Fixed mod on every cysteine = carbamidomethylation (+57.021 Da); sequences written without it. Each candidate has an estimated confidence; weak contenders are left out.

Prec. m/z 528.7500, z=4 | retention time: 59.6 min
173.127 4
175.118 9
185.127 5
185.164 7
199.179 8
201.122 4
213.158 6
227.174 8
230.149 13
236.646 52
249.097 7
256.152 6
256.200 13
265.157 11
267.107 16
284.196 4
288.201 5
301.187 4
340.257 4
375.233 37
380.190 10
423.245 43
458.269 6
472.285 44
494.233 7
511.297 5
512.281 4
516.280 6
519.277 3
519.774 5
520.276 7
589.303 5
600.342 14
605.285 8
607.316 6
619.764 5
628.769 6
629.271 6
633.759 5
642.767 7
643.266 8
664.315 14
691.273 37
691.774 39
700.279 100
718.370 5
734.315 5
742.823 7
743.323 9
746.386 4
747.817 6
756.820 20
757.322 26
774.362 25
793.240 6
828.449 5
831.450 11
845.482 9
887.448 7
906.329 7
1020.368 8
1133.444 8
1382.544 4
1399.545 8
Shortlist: {"DTTSSSSADSTIMDIQVPTR": "85%"}
Molecular formula: C84H142N24O37S | Mass error: +1.0 ppm | Backbone bonds with an ion: 5 of 19 | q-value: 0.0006 | Protein's organism: Homo sapiens | Neutral mass: 2110.971 Da | Residues whose order the peaks leave open: D1-M13, V17-T19
Labelled peaks:
236.646 → y4++
472.285 → y4
600.342 → y5
175.118 → y1
1399.545 → b14
828.449 → y7

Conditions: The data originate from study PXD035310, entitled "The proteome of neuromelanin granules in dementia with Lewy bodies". Species of origin: Homo sapiens. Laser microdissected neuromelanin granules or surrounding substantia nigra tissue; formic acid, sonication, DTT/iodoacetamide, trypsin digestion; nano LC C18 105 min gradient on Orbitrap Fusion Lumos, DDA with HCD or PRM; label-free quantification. Digestion protease: trypsin. For these measurements the instrument was Orbitrap Fusion Lumos and fragmentation was done by HCD.